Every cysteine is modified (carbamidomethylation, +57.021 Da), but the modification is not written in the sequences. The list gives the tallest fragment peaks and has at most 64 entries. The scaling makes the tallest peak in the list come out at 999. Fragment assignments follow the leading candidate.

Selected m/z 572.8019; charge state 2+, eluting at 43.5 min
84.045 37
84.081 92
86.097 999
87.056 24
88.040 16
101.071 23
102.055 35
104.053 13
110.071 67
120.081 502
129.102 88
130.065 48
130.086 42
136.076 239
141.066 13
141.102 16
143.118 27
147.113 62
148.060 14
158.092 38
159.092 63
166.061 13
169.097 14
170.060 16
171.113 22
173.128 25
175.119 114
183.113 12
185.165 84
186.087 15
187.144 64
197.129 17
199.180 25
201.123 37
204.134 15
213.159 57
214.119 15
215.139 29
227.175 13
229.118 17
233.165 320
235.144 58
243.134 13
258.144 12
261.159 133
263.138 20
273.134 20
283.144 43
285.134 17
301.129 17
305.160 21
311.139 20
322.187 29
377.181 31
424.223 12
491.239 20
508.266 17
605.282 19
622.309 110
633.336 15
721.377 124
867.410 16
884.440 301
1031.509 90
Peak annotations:
mz,ion
175.119,y1
322.187,y2
508.266,y3
622.309,y4
721.377,y5
884.440,y6
1031.509,y7
261.159,b2
424.223,b3
158.092,y1-NH3
305.160,y2-NH3
491.239,y3-NH3
605.282,y4-NH3
867.410,y6-NH3
233.165,a2
214.119,int. VN
235.144,int. YV-CO
263.138,int. YV
273.134,int. NW-CO
283.144,int. FY-CO
301.129,int. NW
311.139,int. FY
377.181,int. YVN
86.097,immonium L/I
87.056,immonium N
120.081,immonium F
136.076,immonium Y
159.092,immonium W
ID: IFYVNWFR (almost certain, 99%)
Modifications: none | Chemical formula: C59H77N13O11 | Cleavages seen: 7 of 7 | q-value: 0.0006 | Residues whose order the peaks leave open: none

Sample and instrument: The sample: organism: SEM1b microbial consortium (Ruminiclostridium thermocellum, Coprothermobacter proteolyticus, Methanothermobacter thermautotrophicus and others); material: cells from culture; medium: spruce cellulose medium; time: 13 h. Enzymatic digestion was performed using trypsin. Tandem mass spectra were obtained on Q Exactive by means of HCD fragmentation.